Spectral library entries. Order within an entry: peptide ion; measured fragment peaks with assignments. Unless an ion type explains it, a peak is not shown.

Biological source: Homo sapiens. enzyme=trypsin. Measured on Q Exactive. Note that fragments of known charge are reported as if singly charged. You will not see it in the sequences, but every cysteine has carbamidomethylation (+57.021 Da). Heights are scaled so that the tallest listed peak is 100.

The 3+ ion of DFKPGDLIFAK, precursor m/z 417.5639
mz[120.081] = 37 "imm(F)"
mz[129.102] = 92 "y(1)-H2O"
mz[130.086] = 23 "y(1)-NH3"
mz[147.113] = 44 "y(1)"
mz[183.113] = 3 "y(3) 2+"
mz[199.180] = 2 "internal LI-CO"
mz[200.139] = 7 "y(2)-H2O"
mz[201.124] = 4 "y(2)-NH3"
mz[218.150] = 55 "y(2)"
mz[227.174] = 3 "internal LI"
mz[233.165] = 3 "internal IF-CO"
mz[235.107] = 46 "a(2)"
mz[239.655] = 3 "y(4) 2+"
mz[261.158] = 5 "internal IF"
mz[270.108] = 17 "internal PGD"
mz[365.218] = 100 "y(3)"
mz[373.188] = 3 "b(3)-H2O"
mz[383.191] = 7 "internal PGDL"
mz[391.196] = 4 "b(3)"
mz[398.202] = 16 "internal KPGD"
mz[430.745] = 3 "y(8) 2+"
mz[478.301] = 56 "y(4)"
mz[545.270] = 4 "b(5)"
mz[591.386] = 3 "y(5)"
mz[642.283] = 3 "b(6)-H2O"
mz[660.296] = 46 "b(6)"
mz[755.367] = 4 "b(7)-H2O"
mz[756.353] = 3 "b(7)-NH3"
mz[773.381] = 22 "b(7)"
mz[860.485] = 23 "y(8)"
mz[988.578] = 20 "y(9)"
Assignment confidence: 0.99

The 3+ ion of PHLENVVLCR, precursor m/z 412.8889
mz[110.072] = 6 "imm(H)"
mz[175.119] = 15 "y(1)"
mz[448.234] = 100 "y(3)"
mz[477.245] = 7 "b(4)"
mz[547.299] = 56 "y(4)"
mz[591.288] = 40 "b(5)"
mz[690.354] = 26 "b(6)"
Assignment confidence: 0.99